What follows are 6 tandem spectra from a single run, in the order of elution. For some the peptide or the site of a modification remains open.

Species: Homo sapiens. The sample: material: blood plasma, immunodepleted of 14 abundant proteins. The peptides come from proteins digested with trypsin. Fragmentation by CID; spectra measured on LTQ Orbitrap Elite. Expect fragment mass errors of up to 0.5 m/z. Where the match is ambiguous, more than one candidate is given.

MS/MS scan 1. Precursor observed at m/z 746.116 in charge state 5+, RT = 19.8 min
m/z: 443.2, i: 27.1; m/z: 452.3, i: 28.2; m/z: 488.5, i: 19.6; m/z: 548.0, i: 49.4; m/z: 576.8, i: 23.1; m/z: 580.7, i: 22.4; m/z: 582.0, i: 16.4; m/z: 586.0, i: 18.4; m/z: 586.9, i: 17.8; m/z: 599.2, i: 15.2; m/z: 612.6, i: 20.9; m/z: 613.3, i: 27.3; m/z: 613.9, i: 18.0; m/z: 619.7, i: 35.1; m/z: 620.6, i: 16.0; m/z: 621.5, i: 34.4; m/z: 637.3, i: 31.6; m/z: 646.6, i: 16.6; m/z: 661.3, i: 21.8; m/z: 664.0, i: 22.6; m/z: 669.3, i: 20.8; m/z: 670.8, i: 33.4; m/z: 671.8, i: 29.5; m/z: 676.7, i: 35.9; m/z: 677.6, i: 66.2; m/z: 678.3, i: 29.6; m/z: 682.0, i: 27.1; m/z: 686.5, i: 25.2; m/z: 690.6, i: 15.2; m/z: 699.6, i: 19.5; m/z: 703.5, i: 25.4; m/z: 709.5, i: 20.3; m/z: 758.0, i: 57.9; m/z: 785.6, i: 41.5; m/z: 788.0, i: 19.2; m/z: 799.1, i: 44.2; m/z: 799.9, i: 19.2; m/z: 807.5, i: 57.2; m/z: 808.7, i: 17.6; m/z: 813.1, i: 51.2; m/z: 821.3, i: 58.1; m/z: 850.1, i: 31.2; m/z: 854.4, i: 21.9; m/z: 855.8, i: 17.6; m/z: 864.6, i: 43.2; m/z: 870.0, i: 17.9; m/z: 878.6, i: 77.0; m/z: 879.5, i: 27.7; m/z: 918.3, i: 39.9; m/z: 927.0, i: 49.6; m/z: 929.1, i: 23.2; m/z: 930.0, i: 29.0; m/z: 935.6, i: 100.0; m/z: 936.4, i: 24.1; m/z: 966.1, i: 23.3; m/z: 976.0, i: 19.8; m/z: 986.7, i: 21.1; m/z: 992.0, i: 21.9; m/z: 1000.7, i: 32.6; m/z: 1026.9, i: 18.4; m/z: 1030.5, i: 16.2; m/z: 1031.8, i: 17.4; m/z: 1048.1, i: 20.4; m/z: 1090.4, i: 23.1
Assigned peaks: b7²⁺ or y4-H2O = 443.2, b15³⁺ = 619.7, b10²⁺ = 621.5, b12²⁺ = 758.0, b13²⁺ = 807.5, y14²⁺ = 850.1, b14²⁺ = 864.6, y15²⁺ = 878.6, b15²⁺ = 929.1, y16²⁺ = 935.6
Match: NC(+57.02)ETHKDDQLIC(+57.02)VNENGGC(+57.02)EQYC(+57.02)SDHTGTKR at M+1 85% / other 15%
Source protein: Coagulation factor VII (F7, P08709)

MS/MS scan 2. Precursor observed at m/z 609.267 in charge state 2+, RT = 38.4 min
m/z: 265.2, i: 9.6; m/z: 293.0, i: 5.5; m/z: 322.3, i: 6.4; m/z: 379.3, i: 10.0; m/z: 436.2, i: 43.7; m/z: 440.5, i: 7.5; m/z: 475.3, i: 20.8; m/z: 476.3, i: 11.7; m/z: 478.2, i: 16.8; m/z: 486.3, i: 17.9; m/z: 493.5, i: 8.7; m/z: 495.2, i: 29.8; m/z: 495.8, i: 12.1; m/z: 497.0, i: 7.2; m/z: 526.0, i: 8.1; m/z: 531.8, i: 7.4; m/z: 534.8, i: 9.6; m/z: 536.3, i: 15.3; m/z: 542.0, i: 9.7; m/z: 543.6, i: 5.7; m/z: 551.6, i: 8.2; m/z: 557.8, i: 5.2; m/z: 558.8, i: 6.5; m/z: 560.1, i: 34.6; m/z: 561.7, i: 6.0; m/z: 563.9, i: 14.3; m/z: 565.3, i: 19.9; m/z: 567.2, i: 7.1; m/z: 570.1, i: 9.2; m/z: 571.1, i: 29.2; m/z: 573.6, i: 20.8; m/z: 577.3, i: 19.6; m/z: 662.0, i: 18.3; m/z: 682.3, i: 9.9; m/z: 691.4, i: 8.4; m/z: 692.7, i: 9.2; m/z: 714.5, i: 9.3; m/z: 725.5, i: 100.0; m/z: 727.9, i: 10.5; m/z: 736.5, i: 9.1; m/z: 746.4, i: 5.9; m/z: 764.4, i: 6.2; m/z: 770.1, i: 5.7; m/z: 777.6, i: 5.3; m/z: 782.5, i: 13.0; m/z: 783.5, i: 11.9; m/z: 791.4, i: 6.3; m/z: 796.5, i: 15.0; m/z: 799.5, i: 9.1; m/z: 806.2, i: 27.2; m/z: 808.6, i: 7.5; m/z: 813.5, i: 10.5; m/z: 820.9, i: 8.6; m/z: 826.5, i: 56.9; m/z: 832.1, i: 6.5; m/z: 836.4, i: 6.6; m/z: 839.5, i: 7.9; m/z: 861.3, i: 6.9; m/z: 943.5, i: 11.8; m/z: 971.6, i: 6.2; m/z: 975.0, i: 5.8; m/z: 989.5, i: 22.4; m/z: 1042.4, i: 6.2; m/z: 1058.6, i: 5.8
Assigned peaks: y2 = 322.3, y3 = 379.3, y4 = 436.2, b4-H2O = 475.3, y8²⁺ = 495.2, y5 = 565.3, y6 = 725.5, b6-H2O = 764.4, y7 = 826.5, b7 = 839.5, y8-H2O = 971.6, y8 = 989.5, y9-H2O = 1058.6
Match: (+27.99)-LSYTC(+57.02)EGGFR 85% / LS(+27.99)YTC(+57.02)EGGFR 5%
Positional isomers that this scan does not fully resolve.
Source protein: Complement factor H (CFH, P08603)

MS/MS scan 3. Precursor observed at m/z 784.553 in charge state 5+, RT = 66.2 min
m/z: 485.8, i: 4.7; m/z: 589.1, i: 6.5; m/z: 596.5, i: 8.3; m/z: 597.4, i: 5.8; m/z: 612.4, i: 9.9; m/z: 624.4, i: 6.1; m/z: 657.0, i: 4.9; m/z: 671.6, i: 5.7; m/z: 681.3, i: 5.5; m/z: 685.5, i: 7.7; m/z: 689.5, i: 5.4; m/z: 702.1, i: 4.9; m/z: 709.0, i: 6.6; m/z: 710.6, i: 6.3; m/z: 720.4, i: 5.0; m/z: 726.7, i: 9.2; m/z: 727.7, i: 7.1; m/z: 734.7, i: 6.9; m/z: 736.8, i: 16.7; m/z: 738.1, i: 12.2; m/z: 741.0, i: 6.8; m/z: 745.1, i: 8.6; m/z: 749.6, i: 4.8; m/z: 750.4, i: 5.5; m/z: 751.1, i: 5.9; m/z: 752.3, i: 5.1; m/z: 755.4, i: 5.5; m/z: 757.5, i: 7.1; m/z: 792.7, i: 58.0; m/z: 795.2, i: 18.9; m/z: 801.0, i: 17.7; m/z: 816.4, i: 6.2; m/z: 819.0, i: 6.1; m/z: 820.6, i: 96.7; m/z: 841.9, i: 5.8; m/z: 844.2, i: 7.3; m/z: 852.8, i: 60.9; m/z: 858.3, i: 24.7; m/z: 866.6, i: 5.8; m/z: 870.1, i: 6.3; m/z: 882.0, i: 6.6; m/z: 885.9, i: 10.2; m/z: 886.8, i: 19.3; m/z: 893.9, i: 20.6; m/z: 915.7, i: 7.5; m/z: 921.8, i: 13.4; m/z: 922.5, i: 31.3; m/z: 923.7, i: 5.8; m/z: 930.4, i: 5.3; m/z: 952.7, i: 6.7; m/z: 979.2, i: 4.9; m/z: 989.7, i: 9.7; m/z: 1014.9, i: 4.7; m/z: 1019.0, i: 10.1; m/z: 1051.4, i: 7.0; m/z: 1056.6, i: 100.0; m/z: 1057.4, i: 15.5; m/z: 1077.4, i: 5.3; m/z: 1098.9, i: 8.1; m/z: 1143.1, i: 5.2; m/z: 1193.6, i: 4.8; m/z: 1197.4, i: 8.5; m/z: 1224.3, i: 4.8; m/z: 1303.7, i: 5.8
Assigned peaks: none made
Match: no confident match

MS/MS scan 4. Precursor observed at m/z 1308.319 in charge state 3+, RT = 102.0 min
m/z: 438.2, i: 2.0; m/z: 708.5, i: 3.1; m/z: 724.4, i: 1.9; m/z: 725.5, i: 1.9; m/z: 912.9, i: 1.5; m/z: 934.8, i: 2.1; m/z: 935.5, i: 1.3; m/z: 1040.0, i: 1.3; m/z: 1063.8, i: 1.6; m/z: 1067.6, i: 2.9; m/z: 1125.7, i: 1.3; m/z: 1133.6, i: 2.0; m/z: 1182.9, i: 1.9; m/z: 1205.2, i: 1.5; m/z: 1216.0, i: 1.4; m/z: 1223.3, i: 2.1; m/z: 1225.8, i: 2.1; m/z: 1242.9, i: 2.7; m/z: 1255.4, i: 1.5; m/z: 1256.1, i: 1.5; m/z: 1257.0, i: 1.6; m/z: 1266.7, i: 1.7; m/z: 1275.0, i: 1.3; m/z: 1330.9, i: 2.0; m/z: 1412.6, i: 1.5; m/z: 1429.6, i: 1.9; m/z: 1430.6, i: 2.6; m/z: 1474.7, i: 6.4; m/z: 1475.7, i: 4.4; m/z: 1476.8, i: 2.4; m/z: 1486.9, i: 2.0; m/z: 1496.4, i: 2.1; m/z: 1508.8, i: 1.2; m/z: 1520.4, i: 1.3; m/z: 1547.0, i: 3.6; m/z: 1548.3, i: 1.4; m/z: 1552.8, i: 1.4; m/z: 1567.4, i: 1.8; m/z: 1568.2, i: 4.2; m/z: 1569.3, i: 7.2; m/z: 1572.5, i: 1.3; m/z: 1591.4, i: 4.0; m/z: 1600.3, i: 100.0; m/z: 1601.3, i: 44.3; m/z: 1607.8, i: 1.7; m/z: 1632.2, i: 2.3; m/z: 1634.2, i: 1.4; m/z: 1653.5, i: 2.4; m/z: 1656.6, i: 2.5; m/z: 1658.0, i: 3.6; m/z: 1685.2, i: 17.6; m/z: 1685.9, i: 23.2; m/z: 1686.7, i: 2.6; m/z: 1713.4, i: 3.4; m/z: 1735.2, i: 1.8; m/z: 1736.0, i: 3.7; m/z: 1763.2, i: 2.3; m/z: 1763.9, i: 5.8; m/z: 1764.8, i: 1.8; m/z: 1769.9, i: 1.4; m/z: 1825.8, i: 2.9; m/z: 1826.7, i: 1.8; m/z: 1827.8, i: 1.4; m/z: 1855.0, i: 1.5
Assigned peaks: b5-NH3 = 438.2, y6 = 708.5, y8 = 934.8, b27²⁺ = 1430.6, y28-H2O²⁺ = 1591.4, y28²⁺ = 1600.3, y30²⁺ = 1685.2, b32²⁺ = 1713.4, y32²⁺ = 1763.2
Match: VVAQGVGIPEDSIFTM(+15.99)ADRGEC(+57.02)VPGEQ(+0.98)EPEPILIPR 65% / VVAQGVGIPEDSIFTM(+15.99)ADRGEC(+57.02)VPGEQEPEPILIPR at M+1 5% / other 30%

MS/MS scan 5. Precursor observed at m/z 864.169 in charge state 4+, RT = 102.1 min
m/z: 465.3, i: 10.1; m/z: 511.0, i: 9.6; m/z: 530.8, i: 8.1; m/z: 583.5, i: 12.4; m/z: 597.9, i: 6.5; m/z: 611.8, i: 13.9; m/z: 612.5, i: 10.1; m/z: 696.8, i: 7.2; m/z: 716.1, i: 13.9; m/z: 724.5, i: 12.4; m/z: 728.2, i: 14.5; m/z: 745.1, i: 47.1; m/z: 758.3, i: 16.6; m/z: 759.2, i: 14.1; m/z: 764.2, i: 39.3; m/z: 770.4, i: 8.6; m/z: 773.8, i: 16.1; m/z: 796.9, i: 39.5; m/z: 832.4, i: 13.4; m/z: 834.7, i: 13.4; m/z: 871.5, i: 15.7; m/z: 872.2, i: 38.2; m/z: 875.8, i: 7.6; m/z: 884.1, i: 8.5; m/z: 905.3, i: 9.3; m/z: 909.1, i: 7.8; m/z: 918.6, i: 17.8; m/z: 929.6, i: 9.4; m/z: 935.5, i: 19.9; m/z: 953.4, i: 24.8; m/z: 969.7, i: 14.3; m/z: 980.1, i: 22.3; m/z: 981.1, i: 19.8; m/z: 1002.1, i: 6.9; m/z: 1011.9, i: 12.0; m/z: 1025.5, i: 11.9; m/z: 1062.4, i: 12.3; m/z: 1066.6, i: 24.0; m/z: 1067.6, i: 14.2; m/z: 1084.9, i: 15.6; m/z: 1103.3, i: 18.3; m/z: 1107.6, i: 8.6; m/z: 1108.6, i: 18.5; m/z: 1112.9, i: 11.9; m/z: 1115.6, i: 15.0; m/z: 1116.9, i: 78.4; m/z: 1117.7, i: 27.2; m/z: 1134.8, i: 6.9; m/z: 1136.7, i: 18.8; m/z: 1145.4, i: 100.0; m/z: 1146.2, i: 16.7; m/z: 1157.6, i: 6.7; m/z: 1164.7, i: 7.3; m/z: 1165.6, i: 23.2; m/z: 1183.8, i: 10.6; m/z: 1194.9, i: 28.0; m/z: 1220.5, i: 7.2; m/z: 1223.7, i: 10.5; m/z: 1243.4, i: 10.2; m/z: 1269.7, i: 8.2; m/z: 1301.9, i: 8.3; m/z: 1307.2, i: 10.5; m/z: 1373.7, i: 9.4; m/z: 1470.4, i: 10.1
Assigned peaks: y8²⁺ = 465.3, b10²⁺ = 583.5, b11²⁺ = 611.8, y19³⁺ or y6 = 745.1, y20³⁺ = 764.2, y21³⁺ = 796.9, y22³⁺ = 834.7, y15-H2O²⁺ = 909.1, y8 = 929.6, b8-H2O = 935.5, b8 = 953.4, b26³⁺ = 980.1, y17-H2O²⁺ = 1002.1, y9-NH3 = 1025.5, b9 = 1066.6, b9 M+1 = 1067.6, y19²⁺ = 1116.9, y20²⁺ = 1145.4, b10 = 1165.6, y21²⁺ = 1194.9, y23²⁺ = 1301.9
Match: (+27.99)-FSC(+57.02)KPGFTIVGPNSVQC(+57.02)YHFGLSPDLPIC(+57.02)K 20% / FS(+27.99)C(+57.02)KPGFTIVGPNSVQC(+57.02)YHFGLSPDLPIC(+57.02)K 5% / other 75%
Positional isomers that this scan does not fully resolve.

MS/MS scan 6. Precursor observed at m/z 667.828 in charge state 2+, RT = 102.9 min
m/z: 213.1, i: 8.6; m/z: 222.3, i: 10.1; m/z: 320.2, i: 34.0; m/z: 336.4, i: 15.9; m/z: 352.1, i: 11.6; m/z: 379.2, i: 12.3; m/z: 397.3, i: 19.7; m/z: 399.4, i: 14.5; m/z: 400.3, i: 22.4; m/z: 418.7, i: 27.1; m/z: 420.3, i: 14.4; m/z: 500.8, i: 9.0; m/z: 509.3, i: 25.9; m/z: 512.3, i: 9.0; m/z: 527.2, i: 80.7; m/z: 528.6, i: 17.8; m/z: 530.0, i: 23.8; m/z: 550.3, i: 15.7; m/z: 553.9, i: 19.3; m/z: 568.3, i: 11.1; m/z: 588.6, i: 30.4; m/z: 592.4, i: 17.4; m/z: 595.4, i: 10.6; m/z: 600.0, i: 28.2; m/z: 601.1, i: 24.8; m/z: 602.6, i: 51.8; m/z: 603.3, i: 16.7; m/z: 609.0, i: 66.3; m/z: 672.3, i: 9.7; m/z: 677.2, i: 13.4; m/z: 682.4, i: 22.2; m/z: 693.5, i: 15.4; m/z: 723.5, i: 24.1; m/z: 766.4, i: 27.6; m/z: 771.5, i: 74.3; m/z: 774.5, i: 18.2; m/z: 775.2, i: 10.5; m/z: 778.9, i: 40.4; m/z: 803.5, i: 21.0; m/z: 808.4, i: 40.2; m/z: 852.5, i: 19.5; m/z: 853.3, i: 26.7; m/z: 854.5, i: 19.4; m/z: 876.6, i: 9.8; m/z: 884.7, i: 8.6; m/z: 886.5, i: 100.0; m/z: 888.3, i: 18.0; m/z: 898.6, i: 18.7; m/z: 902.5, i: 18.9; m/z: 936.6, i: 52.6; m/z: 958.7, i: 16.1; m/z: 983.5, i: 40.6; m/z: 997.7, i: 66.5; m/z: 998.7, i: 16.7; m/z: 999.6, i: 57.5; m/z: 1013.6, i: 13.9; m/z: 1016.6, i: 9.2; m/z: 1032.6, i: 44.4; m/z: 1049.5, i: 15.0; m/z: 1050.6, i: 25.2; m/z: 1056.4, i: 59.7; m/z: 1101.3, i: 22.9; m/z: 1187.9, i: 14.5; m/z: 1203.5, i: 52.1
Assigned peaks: y3 = 336.4, b3 = 399.4, b4-H2O = 509.3, b4 = 527.2, b10²⁺ = 602.6, y6 = 693.5, b6 = 771.5, y7 = 808.4, b7 = 886.5, y8 = 936.6, b8 = 999.6, y9 = 1049.5, b9 = 1056.4, b10 = 1203.5
Match: (+27.99)-EKLQDEDLGFL 85% / other 15%
Source protein: Complement factor B (CFB, P00751)